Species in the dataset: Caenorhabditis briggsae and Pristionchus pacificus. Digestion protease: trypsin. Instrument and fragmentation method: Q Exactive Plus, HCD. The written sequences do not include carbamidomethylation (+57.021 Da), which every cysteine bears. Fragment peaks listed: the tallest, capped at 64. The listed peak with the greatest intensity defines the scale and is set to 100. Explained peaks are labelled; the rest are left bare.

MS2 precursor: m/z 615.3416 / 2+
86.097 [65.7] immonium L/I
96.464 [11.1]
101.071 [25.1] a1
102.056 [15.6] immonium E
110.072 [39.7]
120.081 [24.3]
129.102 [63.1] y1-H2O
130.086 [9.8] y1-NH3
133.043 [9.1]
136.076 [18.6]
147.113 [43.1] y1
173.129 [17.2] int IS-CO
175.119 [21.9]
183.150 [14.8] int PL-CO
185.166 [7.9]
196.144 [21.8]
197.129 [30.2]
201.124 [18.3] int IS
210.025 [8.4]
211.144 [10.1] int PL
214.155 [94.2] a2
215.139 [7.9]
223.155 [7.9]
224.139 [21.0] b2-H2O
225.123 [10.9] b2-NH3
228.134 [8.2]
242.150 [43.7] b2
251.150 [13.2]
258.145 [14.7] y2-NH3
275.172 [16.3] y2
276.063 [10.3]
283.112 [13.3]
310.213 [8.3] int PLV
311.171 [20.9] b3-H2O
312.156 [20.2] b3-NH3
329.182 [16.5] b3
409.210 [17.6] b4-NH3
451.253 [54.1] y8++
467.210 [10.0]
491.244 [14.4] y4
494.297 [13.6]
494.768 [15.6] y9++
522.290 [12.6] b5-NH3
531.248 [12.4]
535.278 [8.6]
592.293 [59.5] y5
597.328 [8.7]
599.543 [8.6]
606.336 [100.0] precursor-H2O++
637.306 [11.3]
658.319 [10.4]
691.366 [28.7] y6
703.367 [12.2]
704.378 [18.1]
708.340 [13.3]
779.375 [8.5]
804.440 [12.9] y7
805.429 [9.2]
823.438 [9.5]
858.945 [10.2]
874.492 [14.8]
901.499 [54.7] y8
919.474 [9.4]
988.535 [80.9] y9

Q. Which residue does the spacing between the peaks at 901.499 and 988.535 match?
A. The difference is 87.036, which corresponds to serine (S), residue mass 87.032.

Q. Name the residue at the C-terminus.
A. That is lysine (K).

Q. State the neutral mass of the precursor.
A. Computed: 1228.669 Da. Method: (m/z − 1.00728) × 2.

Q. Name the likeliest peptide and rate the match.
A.
#1 QISPLVTSEQK (99%)

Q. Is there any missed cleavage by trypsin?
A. None present.

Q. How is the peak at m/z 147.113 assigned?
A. The peak at m/z 147.113 is y1: the last residue (K), charge 1+.

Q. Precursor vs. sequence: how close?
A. The calculated m/z is 615.3404, so the error is +1.9 ppm.

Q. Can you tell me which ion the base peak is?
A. m/z 606.336 = precursor-H2O++; the whole peptide after loss of water.